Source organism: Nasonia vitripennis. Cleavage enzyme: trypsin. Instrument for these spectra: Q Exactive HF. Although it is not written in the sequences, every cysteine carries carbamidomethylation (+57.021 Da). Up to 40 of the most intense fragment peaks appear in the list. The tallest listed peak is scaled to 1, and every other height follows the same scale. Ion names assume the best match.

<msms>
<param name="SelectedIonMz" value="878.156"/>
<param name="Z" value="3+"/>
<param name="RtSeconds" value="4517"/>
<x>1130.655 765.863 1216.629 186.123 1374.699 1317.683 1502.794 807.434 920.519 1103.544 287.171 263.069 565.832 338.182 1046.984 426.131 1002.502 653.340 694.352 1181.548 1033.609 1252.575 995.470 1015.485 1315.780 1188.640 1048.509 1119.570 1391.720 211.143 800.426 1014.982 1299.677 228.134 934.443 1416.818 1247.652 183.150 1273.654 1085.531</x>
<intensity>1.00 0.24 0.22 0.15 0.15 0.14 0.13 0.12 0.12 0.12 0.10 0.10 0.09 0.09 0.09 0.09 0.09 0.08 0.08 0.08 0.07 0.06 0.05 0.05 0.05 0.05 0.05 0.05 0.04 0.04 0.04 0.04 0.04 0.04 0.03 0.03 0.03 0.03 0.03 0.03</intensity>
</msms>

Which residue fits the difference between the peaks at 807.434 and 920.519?
The residue matching the gap of 113.085 is leucine or isoleucine (L/I), residue mass 113.084.

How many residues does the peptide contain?
Number of residues: 23.

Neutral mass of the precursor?
2631.446 Da, calculated as (m/z − 1.00728) × 3.

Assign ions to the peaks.
183.150 int(PL-CO), 186.123 int(GK), 211.143 int(PL), 228.134 int(LN), 287.171 int(TGK), 338.182 y2+, 565.832 y9++, 694.352 y5+, 800.426 b15++, 807.434 y6+, 920.519 y7+, 1002.502 b9+, 1033.609 y8+, 1085.531 b10-H2O+, 1103.544 b10+, 1130.655 y9+, 1188.640 a11+, 1216.629 b11+, 1299.677 b12-H2O+, 1315.780 y11+, 1317.683 b12+, 1374.699 b13+, 1416.818 y12+, 1502.794 b14+

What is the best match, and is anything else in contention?
AAIQAFREDTITGKPLLLNIEYR
Est. probability: 0.99
Other possibilities: nothing close

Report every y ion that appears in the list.
y2, y5, y6, y7, y8, y9, y11 and y12.

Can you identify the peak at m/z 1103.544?
At m/z 1103.544 the ion is b10+, which denotes the first 10 residues (AAIQAFREDT), charge 1+.